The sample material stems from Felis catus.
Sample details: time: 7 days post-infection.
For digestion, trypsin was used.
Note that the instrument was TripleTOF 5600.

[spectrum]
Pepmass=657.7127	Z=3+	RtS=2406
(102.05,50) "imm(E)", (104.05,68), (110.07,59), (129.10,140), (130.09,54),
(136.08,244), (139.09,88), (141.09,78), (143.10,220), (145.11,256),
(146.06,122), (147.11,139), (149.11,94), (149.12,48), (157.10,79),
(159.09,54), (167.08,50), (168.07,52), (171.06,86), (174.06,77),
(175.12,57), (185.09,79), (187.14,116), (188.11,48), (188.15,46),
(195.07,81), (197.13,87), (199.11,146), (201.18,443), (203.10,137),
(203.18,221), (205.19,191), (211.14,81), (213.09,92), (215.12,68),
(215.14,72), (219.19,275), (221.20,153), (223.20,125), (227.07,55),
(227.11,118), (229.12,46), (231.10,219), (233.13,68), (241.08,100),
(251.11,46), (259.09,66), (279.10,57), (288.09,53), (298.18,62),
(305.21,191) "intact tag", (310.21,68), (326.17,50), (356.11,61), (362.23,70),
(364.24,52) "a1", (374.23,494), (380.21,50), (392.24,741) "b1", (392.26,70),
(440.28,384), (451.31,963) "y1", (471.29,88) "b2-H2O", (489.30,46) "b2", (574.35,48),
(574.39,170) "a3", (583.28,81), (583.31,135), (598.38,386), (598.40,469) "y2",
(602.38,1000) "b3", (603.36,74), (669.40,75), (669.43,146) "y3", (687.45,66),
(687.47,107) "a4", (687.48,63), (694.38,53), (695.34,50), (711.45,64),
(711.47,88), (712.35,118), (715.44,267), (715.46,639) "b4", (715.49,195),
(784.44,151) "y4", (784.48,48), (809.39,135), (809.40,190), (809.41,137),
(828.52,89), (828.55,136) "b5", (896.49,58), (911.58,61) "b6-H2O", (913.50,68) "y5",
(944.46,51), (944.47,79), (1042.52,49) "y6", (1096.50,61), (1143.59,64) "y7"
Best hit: (itraq8)-SPLLITEEDAFK(itraq8)
Match confidence: very strong, 99%
Modified residues: an iTRAQ 8-plex tag on the N-terminus and an iTRAQ 8-plex tag on K12
Theoretical neutral mass: 1970.1186 Da
Mass error: -1.2 ppm
Share of listed intensity explained: 36%
Bonds covered: 11 of 11
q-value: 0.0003
Protein: PH domain-containing protein (SWAP70, A0ABI7Y772)
Taxon: Felis catus
Neutral mass: 1970.116 Da
Stretches of unproven order: none